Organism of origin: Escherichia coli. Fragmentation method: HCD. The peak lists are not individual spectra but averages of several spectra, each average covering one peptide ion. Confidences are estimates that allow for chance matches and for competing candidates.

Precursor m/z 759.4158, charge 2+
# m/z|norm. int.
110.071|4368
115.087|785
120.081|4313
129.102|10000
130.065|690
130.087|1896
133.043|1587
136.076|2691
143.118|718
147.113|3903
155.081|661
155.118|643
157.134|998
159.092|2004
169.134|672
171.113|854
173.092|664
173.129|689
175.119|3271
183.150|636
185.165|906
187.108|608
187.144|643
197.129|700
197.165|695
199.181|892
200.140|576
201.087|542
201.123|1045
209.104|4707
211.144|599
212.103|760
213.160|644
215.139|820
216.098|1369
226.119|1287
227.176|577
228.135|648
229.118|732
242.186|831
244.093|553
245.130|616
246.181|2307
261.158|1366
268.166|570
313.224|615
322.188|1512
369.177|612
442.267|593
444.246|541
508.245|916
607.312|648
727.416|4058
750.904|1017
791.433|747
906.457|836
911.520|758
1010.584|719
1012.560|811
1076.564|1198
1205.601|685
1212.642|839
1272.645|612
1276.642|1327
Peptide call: KLAEGLDALVM[+15.9949]DVK 99%
Modifications: oxidation on M11
Chemical formula: C66H116N16O22S
Intensity explained: 42%
Bonds covered: 9 of 13
Taxon: Escherichia coli
Peak identities:
m/z 129.102: y1-H2O
m/z 130.087: y1-NH3
m/z 147.113: y1
m/z 242.186: b2
m/z 246.181: y2
m/z 313.224: b3
m/z 442.267: b4
m/z 444.246: y4-CH4SO
m/z 508.245: y4
m/z 607.312: y5
m/z 727.416: precursor-CH4SO 2+
m/z 750.904: precursor-NH3 2+
m/z 791.433: y7
m/z 906.457: y8
m/z 911.520: b9
m/z 1010.584: b10
m/z 1012.560: y10-CH4SO
m/z 1076.564: y10
m/z 1205.601: y11
m/z 1212.642: y12-CH4SO
m/z 1272.645: b12
m/z 1276.642: y12